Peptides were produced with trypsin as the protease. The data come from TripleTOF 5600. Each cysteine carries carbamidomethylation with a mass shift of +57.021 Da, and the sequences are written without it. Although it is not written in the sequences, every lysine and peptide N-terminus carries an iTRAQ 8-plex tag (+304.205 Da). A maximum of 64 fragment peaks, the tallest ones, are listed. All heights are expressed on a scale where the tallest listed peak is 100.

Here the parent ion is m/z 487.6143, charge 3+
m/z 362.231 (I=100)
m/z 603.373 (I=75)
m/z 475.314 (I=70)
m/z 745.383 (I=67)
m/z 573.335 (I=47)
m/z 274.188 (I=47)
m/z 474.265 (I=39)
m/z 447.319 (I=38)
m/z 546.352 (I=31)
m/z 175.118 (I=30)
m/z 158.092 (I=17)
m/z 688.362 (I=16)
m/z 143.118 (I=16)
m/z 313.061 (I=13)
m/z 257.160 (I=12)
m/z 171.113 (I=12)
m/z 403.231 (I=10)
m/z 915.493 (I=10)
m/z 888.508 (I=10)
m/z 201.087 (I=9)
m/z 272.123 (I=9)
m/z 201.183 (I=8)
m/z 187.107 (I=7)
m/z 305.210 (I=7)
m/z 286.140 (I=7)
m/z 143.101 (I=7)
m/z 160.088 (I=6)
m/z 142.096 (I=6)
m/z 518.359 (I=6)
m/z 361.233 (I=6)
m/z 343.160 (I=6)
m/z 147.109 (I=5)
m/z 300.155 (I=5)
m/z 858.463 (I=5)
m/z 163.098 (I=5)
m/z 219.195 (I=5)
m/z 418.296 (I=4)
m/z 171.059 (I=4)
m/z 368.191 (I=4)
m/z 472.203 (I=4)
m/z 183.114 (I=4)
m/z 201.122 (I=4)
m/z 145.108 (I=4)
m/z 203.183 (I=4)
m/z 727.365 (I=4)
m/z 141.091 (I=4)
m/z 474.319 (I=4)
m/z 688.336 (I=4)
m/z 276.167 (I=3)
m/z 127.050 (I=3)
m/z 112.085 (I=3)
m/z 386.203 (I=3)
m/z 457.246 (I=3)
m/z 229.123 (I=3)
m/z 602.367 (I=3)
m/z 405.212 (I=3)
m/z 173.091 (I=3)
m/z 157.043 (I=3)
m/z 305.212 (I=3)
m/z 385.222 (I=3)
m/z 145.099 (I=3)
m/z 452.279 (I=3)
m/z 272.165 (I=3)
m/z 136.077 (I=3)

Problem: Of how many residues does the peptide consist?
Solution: The peptide is 12 residues long.

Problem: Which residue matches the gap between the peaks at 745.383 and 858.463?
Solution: For a gap of 113.080, the match is leucine or isoleucine (L/I), with residue mass 113.084.

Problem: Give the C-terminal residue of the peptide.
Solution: R = arginine.

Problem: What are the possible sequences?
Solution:
1. GIAGLGDVAEVR (prob. 0.99)

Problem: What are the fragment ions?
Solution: 143.12 [internal GL-CO], 158.09 [y1-NH3], 171.11 [internal GL], 173.09 [internal AE-CO], 175.12 [y1], 201.09 [internal AE], 229.12 [y4-NH3++], 257.16 [y2-NH3], 272.12 [internal GDV], 274.19 [y2], 286.14 [internal LGD], 300.16 [internal VAE], 305.21 [intact tag], 343.16 [internal GLGD], 362.23 [b1], 385.22 [y3-H2O], 386.20 [y3-NH3], 403.23 [y3], 447.32 [a2], 457.25 [y4-NH3], 474.27 [y4], 475.31 [b2], 518.36 [a3], 546.35 [b3], 573.34 [y5], 603.37 [b4], 688.36 [y6], 727.37 [y7-H2O], 745.38 [y7], 858.46 [y8], 888.51 [b7], 915.49 [y9]

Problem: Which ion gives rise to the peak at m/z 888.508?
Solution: That's b7 at m/z 888.508, in other words the first 7 residues (GIAGLGD), charge 1+.

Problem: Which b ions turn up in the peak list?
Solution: b1, b2, b3, b4 and b7.